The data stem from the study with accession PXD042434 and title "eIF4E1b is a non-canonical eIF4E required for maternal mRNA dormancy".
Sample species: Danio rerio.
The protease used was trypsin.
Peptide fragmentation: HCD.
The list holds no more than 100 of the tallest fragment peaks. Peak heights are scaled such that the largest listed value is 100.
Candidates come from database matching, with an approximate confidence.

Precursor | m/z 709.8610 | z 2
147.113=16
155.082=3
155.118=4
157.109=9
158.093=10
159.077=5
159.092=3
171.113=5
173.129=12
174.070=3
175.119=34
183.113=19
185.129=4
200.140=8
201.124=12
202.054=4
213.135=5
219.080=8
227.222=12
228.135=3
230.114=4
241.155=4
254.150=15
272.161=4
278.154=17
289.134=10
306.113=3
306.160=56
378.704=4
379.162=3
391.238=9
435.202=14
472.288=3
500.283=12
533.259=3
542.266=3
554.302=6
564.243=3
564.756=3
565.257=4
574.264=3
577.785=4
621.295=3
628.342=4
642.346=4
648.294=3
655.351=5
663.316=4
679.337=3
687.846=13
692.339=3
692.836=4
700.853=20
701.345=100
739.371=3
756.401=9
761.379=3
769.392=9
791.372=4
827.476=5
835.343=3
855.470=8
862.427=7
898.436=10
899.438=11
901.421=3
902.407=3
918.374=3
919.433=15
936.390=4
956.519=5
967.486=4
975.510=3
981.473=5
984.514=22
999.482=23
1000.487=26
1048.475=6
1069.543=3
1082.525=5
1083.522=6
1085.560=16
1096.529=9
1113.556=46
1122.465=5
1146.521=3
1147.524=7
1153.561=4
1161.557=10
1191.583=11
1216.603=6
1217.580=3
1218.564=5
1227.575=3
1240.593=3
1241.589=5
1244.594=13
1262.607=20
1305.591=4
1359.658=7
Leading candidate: RTLEQQVEEMR
Confidence in the match: 0.99
Lower-ranked matches: none
Chemical formula: C57H99N19O21S | Calculated monoisotopic mass: 1417.6984 Da | Matched intensity: 55% | Species: Danio rerio | Order not fixed by the main ion series: none
Assignments: 701.345 -> precursor-NH3++; 306.160 -> y2; 1113.556 -> b9; 175.119 -> y1; 984.514 -> b8; 700.853 -> precursor-H2O++; 1262.607 -> y10; 1085.560 -> a9; 919.433 -> y7; 435.202 -> y3; 1244.594 -> b10; 500.283 -> b4; 1161.557 -> y9; 158.093 -> y1-NH3; 289.134 -> y2-NH3; 157.109 -> y1-H2O; 1096.529 -> b9-NH3; 756.401 -> b6; 855.470 -> b7; 200.140 -> int QV-CO; 1216.603 -> a10; 1048.475 -> y8; 956.519 -> a8; 827.476 -> a7; 663.316 -> y5; 628.342 -> b5; 378.704 -> b6++; 791.372 -> y6; 967.486 -> b8-NH3; 564.243 -> y4; 228.135 -> int QV; 739.371 -> b6-NH3; 1227.575 -> b10-NH3; 472.288 -> a4; 902.407 -> y7-NH3; 901.421 -> y7-H2O
Another precursor seems to contribute: LSAM(ox)TENTYLMK/2 at m/z 709.34, with 147.113 -> y1; 201.124 -> b2; 272.161 -> b3; 278.154 -> y2; 391.238 -> y3; 554.302 -> y4; 655.351 -> y5; 769.392 -> y6; 898.436 -> y7; 999.482 -> y8; 1146.521 -> y9